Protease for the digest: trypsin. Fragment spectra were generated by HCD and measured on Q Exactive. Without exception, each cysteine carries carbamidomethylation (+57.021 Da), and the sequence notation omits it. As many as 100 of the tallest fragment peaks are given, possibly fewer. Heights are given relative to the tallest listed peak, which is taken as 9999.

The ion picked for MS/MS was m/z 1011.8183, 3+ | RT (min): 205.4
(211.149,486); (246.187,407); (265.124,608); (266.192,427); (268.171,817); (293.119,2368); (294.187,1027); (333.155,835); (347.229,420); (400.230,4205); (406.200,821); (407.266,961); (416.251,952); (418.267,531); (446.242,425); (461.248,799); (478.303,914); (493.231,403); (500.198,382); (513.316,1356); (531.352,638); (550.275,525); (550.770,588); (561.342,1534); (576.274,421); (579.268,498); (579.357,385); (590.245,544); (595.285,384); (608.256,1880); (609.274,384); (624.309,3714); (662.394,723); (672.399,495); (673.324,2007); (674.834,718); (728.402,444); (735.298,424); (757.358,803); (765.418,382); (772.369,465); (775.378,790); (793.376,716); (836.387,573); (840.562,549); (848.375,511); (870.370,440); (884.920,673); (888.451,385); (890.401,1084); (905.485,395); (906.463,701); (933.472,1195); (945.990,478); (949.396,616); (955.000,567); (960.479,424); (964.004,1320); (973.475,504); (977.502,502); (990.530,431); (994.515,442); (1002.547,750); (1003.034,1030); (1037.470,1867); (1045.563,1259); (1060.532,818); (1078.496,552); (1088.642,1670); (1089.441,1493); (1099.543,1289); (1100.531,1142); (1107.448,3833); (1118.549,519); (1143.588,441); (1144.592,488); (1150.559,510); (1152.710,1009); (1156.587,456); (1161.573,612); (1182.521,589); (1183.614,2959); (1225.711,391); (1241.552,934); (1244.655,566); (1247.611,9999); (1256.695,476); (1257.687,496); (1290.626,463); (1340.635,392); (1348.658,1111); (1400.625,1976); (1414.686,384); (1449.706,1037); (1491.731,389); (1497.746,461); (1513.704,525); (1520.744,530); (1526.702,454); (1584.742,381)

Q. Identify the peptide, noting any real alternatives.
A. {"YELSDPDEGTPPVLATTPIFDM[Oxidation]DLPQR": "99%"}

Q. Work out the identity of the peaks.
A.
400.230 y3
406.200 b3
407.266 int(PPVL)
478.303 int(PPVLA)
493.231 b4
500.198 int(PDEGT)
513.316 y4
590.245 b5-H2O
608.256 b5
624.309 y10^2
674.834 y11^2
735.298 int(PIFDM[Oxidation]D)
775.378 y6
890.401 y7
955.000 y17-H2O^2
964.004 y17^2
973.475 y8-CH4SO
1037.470 y8
1089.441 b10-H2O
1107.448 b10
1150.559 y9
1183.614 y10-CH4SO
1247.611 y10
1348.658 y11
1400.625 b13
1449.706 y12
1513.704 b14
1520.744 y13
1584.742 b15

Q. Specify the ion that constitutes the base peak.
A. m/z 1247.611 is assigned as y10, that is, the last 10 residues (PIFDMDLPQR), charge 1+.

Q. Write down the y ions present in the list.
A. y3, y4, y6, y7, y8, y9, y10, y11, y12, y13 and y17.

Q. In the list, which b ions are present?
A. b3, b4, b5, b10, b13, b14 and b15.